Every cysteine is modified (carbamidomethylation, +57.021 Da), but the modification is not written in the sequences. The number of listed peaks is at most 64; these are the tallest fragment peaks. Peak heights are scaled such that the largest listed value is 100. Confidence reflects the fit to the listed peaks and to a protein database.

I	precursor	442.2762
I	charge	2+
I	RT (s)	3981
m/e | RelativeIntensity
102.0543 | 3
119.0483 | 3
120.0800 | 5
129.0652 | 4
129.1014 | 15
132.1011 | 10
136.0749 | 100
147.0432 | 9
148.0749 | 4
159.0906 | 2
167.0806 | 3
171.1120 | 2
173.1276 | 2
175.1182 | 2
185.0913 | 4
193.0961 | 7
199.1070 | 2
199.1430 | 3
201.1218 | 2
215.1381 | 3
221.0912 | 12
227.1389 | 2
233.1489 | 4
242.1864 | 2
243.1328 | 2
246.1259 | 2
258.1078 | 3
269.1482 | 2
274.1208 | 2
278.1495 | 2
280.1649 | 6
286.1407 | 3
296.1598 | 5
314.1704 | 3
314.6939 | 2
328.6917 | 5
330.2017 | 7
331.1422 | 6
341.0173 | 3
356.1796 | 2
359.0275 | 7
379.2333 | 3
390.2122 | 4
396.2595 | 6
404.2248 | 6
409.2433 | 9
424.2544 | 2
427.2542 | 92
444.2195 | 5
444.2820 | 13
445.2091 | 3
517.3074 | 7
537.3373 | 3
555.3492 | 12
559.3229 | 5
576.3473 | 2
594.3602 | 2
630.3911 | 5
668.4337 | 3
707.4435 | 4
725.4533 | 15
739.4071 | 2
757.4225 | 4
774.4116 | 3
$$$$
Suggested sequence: KLGPQRGK, 40%
Precursor neutral mass: 882.538 Da
Peak labels: 129.1014 -> y1-H2O, 396.2595 -> b4, 379.2333 -> b4-NH3, 242.1864 -> b2

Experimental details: This sample is of Homo sapiens origin. Recorded for this sample: material: retinal pigment epithelium, organelle-enriched fraction; clinical group: no AMD (Minnesota Grading System stage 1). The peptides come from proteins digested with trypsin. The spectra were recorded on Orbitrap Fusion Lumos.